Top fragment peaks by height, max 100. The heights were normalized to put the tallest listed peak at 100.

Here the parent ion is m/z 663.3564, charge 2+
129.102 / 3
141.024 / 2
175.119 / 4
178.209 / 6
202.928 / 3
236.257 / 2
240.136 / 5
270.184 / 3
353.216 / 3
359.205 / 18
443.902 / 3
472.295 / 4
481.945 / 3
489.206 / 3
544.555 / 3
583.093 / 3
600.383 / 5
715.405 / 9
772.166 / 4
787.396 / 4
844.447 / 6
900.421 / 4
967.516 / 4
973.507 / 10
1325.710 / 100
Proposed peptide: [Gln->pyro-Glu]-QKLEEDKLPSR [0.99]
Calculated mass: 1324.6987 Da
Precursor mass error: -0.3 ppm
Intensity explained: 79%
Bond coverage: 8 of 10
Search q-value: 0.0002
Order not shown by the fragments: Q1-K2, P9-S10
Identified fragments:
* 175.119 = y1 +R
* 359.205 = y3 +PS
* 472.295 = y4 +L
* 600.383 = y5 +K
* 715.405 = y6 +D
* 844.447 = y7 +E
* 973.507 = y8 +E
* 240.136 = b2 +[Gln->pyro-Glu]-QK
* 353.216 = b3 +L
* 967.516 = b8
* 1325.710 = parent

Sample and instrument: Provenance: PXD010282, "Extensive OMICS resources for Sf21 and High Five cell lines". Species in the dataset: Spodoptera frugiperda and Trichoplusia ni. Recorded for this sample: strain: High Five; material: cells; extract: tryptic peptides, high pH reversed-phase prefractionated; method: MaxQuant Andromeda peak list, HCD FTMS. Protease for the digest: trypsin. Fragments with a clear isotope pattern were recalculated as singly charged ions.